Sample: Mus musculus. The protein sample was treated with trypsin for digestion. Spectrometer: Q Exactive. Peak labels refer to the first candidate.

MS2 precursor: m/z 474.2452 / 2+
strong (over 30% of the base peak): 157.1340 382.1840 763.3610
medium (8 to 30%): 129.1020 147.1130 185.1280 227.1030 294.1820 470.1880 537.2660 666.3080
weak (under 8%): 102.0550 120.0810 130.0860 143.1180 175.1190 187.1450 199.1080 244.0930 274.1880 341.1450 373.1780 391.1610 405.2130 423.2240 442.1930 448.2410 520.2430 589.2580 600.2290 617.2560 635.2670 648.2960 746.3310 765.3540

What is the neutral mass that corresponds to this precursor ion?
The value is 946.476 Da, the product of (m/z − 1.00728) and 2.

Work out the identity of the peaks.
y1 (147.1130) | y2 (294.1820) | y3 (423.2240) | y4 (537.2660) | y5 (666.3080) | y6 (763.3610) | y6++ (382.1840) | b2 (185.1280) | y1-H2O (129.1020) | y1-NH3 (130.0860) | y3-H2O (405.2130) | y4-NH3 (520.2430) | y5-H2O (648.2960) | y6-NH3 (746.3310) | y6-H2O++ (373.1780) | a2 (157.1340) | int(PE-CO) (199.1080) | int(PE) (227.1030) | int(EN) (244.0930) | int(PEN) (341.1450) | int(NEF) (391.1610) | int(PENE) (470.1880) | int(PENEF) (617.2560) | Imm-E (102.0550) | Imm-F (120.0810)

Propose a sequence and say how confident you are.
* ALPENEFK	0.99

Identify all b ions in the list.
b2.